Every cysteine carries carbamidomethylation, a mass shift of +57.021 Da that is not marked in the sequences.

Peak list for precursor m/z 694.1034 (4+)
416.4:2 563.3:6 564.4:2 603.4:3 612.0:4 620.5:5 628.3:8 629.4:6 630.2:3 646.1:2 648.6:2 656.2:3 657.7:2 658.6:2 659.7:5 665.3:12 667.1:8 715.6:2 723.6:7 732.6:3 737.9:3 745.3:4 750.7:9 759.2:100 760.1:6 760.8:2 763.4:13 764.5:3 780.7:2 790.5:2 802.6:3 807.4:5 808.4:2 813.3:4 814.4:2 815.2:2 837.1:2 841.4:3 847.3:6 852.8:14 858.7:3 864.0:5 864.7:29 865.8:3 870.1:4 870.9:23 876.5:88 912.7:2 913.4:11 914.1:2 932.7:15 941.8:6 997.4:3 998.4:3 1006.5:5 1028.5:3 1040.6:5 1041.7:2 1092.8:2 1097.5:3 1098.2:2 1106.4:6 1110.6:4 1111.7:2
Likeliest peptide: QVQIWRRSYDIAPPNGESLKDTAE (confidence 90%)
Modifications: none
Elemental formula: C121H189N35O40
Theoretical neutral mass: 2772.3831 Da
Precursor error: +0.5 ppm
Matched intensity: 52%
Cleavages seen: 7 of 23
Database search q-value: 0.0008
Organism: Schizosaccharomyces pombe
What each peak is:
mz,ion
563.3,y5+
564.4,y5+ 13C
628.3,b16+++
759.2,b12++
763.4,y7+
764.5,y7+ 13C
852.8,b22+++
876.5,b23+++
913.4,b15++
932.7,b16-H2O++

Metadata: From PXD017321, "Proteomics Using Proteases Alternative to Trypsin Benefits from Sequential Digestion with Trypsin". The sample analysed here came from Schizosaccharomyces pombe OY26. The sample: strain: oy26; material: whole cell lysate; extract: in-gel digest with GluC. Cleavage enzyme: Glu-C. Instrument: LTQ Orbitrap Elite (fragmentation by CID). Fragment tolerance: 0.5 m/z.